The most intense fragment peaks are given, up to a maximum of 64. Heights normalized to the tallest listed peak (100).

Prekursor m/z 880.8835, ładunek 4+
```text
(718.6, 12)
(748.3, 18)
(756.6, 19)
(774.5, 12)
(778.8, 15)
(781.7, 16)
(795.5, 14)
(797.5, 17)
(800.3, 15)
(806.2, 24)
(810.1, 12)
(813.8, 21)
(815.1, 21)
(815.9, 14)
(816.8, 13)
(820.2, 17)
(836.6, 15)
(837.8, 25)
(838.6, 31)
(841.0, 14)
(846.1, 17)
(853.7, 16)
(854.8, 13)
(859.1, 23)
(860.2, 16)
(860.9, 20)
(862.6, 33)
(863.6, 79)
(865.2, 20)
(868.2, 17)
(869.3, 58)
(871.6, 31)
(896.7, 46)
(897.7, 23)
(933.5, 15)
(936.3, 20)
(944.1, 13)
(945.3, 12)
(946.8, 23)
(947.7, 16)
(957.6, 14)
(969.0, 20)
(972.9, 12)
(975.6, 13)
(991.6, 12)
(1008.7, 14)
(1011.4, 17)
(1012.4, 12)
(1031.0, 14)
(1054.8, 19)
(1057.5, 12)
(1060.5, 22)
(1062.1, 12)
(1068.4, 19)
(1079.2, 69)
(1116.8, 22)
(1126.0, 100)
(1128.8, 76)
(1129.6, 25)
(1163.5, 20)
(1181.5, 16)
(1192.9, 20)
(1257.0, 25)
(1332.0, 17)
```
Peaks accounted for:
mz,ion
1079.2,b18++
1128.8,b19++ +V
896.7,b15++ or y8
Peptide candidates:
- GM(ox)DEHEEEGQEEEVFHDLVQQLDGFSM(ox)PVK, 90%
Molecular formula: C149H222N38O57S2 | Calculated mass: 3519.5082 Da | Mass error: -1.0 ppm | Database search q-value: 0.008 | From protein: Uncharacterized protein (SELMODRAFT_443333, D8S0I6) | Protein positions: 53-82 | Taxon: Selaginella moellendorffii

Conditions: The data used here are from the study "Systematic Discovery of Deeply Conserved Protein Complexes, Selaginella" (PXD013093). The specimen is from Selaginella moellendorffii. The sample: run type: fraction series; material: green tissue; extract: native protein extract, size exclusion chromatography; fraction: SEC fraction 05. Protease used: trypsin. The mass spectrometer was Orbitrap Fusion Lumos. Fragment masses are of low resolution, good to about 0.5 m/z.